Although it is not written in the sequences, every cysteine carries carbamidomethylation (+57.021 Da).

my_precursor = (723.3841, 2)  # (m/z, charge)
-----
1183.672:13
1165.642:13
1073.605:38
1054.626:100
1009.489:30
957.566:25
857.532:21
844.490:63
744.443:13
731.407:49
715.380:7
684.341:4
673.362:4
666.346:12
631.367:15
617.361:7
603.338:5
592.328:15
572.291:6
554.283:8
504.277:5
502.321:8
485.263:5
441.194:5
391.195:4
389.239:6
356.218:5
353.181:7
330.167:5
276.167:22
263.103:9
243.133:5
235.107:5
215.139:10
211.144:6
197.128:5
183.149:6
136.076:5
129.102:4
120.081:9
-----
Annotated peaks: 276.167 -> y2 +TR; 391.195 -> y3 +D; 504.277 -> y4 +L; 617.361 -> y5 +I; 731.407 -> y6 +N; 844.490 -> y7 +L; 957.566 -> y8 +L; 1054.626 -> y9 +P; 1183.672 -> y10 +E; 263.103 -> b2 +FD; 235.107 -> a2; 183.149 -> internal PL-CO; 211.144 -> internal PL; 330.167 -> internal LDT; 120.081 -> imm F
Leading candidate: FDEPLLNILDTR (0.99)
Mods: none
Precursor mass error: -1.8 ppm
Intensity explained: 56%
Backbone bonds with an ion: 9 of 11
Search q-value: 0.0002
From protein: Uncharacterized protein (PPAR00522_LOCUS5627, A0A7S0UQN4)
Position in protein: 33-44
Probably co-isolated: ELQSELIELLEK (2+, m/z 722.40): 243.133 -> b2; 389.239 -> y3; 502.321 -> y4; 631.367 -> y5; 857.532 -> y7; 1073.605 -> y9

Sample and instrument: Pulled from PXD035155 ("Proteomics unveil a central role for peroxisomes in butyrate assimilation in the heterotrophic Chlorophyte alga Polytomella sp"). The sample under study is from Polytomella sp. SAG 198.80. Recorded for this sample: strain: SAG 198.80; material: cells; medium: HAP medium with acetate (1 gC/L); time: exponential growth phase. Proteins were digested with trypsin. These spectra were measured on Q Exactive HF.